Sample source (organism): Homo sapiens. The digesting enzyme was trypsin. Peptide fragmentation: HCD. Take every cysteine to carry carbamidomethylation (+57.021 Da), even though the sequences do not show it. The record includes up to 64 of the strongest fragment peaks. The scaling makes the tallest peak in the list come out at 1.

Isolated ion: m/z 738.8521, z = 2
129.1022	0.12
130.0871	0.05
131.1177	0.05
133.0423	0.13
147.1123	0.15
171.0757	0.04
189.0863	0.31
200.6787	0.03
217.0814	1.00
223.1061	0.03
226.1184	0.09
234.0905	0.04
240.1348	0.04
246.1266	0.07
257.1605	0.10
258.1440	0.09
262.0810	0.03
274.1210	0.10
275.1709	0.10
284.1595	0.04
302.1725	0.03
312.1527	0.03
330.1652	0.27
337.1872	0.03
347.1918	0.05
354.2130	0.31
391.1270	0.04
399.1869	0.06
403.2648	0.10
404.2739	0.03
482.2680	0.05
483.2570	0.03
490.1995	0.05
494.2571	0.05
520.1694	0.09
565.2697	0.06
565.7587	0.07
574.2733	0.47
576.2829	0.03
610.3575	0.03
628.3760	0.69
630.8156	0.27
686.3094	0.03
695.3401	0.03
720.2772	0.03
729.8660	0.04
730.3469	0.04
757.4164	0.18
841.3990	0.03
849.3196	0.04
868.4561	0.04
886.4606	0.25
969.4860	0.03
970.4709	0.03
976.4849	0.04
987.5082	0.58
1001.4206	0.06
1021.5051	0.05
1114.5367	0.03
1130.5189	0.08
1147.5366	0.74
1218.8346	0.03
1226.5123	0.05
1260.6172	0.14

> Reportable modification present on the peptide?
No modifications to list.

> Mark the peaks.
147.1123 = y1 +K, 275.1709 = y2 +Q, 403.2648 = y3 +K, 628.3760 = y5 +PQ, 757.4164 = y6 +E, 886.4606 = y7 +E, 987.5082 = y8 +T, 494.2571 = y8²⁺, 1147.5366 = y9 +C, 574.2733 = y9²⁺, 1260.6172 = y10 +I, 630.8156 = y10²⁺, 695.3401 = y11²⁺ +E, 217.0814 = b2 +SE, 330.1652 = b3 +I, 490.1995 = b4 +C, 849.3196 = b7 +TEE, 129.1022 = y1-H2O, 130.0871 = y1-NH3, 257.1605 = y2-H2O, 258.1440 = y2-NH3, 868.4561 = y7-H2O, 1130.5189 = y9-NH3, 565.2697 = y9-H2O²⁺, 565.7587 = y9-NH3²⁺, 312.1527 = b3-H2O, 189.0863 = a2, 302.1725 = a3, 226.1184 = internal PQ, 246.1266 = internal IC-CO, 274.1210 = internal IC, 354.2130 = internal PQK, 391.1270 = internal CTE, 482.2680 = internal PQKQ, 483.2570 = internal EPQK, 520.1694 = internal CTEE, 133.0423 = imm C(cam)

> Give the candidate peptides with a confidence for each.
SEICTEEPQKQK
Match confidence: 99%
Not ruled out: none

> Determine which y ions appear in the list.
y1, y2, y3, y5, y6, y7, y8, y9, y10 and y11.